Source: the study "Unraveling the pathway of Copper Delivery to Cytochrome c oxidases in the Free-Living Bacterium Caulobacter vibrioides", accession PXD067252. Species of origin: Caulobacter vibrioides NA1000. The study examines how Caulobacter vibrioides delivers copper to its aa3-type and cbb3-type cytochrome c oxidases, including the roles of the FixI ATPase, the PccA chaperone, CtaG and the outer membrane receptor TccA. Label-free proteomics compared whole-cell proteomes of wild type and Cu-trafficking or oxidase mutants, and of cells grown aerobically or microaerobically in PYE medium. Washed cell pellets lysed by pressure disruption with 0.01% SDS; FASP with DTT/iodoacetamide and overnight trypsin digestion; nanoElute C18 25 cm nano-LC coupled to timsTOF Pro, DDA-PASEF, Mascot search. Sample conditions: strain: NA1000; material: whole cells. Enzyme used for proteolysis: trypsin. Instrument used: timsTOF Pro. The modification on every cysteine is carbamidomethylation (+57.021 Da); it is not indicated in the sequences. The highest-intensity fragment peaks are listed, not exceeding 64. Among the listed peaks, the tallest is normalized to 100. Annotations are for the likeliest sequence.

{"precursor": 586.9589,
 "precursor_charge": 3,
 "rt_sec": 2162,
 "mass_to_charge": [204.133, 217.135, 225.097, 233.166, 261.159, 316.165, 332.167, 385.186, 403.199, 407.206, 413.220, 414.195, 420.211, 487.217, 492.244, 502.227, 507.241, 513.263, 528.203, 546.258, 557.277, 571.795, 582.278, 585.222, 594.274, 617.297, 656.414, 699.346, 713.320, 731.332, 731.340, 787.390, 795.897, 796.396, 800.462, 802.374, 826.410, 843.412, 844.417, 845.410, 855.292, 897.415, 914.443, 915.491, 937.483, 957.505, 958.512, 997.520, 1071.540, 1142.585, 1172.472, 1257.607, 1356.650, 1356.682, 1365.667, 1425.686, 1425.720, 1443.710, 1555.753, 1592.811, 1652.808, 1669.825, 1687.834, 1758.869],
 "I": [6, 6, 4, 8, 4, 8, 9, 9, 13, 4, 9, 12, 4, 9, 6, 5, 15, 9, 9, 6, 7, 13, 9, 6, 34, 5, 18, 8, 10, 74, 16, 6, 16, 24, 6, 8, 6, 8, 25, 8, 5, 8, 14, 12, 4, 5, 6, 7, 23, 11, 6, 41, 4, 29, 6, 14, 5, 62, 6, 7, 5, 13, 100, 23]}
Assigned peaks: 204.133 -> y_2 +GK; 420.211 -> y_4 +SE; 507.241 -> y_5 +S; 594.274 -> y_6 +S; 731.332 -> y_7 +H; 844.417 -> y_8 +L; 957.505 -> y_9 +L; 1071.540 -> y_10 +N; 1142.585 -> y_11 +A; 571.795 -> y_11^2; 1257.607 -> y_12 +D; 1356.682 -> y_13 +V; 1443.710 -> y_14 +S; 795.897 -> y_15^2 +F; 1687.834 -> y_16 +P; 316.165 -> b_3 +APF; 403.199 -> b_4 +S; 617.297 -> b_6 +VD; 802.374 -> b_8 +AN; 1555.753 -> b_15; 713.320 -> y_7-H2O; 826.410 -> y_8-H2O; 414.195 -> y_8-NH3^2; 1425.686 -> y_14-H2O; 787.390 -> y_15-NH3^2; 1669.825 -> y_16-H2O; 385.186 -> b_4-H2O; 1758.869 -> parent; 225.097 -> HS internal; 546.258 -> PFSVD internal; 796.396 -> y_15^2 M+1; 958.512 -> y_9 M+1
Top hit: APFSVDANLLHSSSEGK, probability 99%
Mods: none; Precursor error: -2.0 ppm; Intensity explained: 72%; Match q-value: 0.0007; Protein: Argininosuccinate synthase (argG, B8GXL9); Protein's organism: Caulobacter vibrioides; Residues the ladder does not order: S14-E15, G16-K17